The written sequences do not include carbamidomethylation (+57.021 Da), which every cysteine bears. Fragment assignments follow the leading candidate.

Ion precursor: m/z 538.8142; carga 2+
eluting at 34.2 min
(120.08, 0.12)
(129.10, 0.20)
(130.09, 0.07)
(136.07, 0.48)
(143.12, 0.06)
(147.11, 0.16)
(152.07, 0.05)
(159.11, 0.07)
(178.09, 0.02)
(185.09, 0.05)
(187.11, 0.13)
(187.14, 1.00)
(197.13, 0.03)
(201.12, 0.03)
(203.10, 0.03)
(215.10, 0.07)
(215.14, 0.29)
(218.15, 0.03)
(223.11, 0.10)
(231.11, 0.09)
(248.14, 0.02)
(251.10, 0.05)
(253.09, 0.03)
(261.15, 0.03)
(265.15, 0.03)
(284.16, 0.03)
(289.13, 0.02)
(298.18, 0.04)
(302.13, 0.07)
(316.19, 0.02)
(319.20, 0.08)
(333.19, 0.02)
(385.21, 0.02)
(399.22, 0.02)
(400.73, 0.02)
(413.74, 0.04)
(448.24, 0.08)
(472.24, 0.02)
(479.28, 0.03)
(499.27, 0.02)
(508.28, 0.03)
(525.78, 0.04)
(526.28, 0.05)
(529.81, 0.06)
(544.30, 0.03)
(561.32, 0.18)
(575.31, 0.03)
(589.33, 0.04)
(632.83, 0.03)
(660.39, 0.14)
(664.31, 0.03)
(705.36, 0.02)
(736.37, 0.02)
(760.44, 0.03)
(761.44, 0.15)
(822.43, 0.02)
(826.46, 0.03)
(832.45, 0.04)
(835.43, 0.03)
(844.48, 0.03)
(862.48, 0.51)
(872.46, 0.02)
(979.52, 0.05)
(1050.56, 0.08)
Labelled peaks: 147.11 -> y1 +K | 218.15 -> y2 +A | 319.20 -> y3 +T | 448.24 -> y4 +E | 561.32 -> y5 +L | 660.39 -> y6 +V | 761.44 -> y7 +T | 862.48 -> y8 +T | 215.14 -> b2 +TL | 316.19 -> b3 +T | 129.10 -> y1-18 | 130.09 -> y1-17 | 201.12 -> y2-17 | 544.30 -> y5-17 | 844.48 -> y8-18 | 479.28 -> y9-18^2 | 197.13 -> b2-18 | 298.18 -> b3-18 | 399.22 -> b4-18 | 187.14 -> a2 | 529.81 -> p-18^2 | 185.09 -> int TT-18 | 203.10 -> int TT | 302.13 -> int ETA
Peptide call: TLTTVLETAK (prob. 99%)
Modified residues: none
Formula: C47H85N11O17
Precursor mass error: +1.3 ppm
Share of listed intensity explained: 61%
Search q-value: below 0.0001
Organism: Caenorhabditis elegans
Order taken from the database: T1-L2

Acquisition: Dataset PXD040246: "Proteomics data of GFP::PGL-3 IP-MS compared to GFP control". Origin (species): Caenorhabditis elegans. Sample conditions: material: embryos; treatment: heat stress (26 °C); extract: GFP-Trap immunoprecipitation. Digestion of the proteins employed trypsin. Fragmentation was carried out by HCD, with Orbitrap Exploris 480 as the instrument.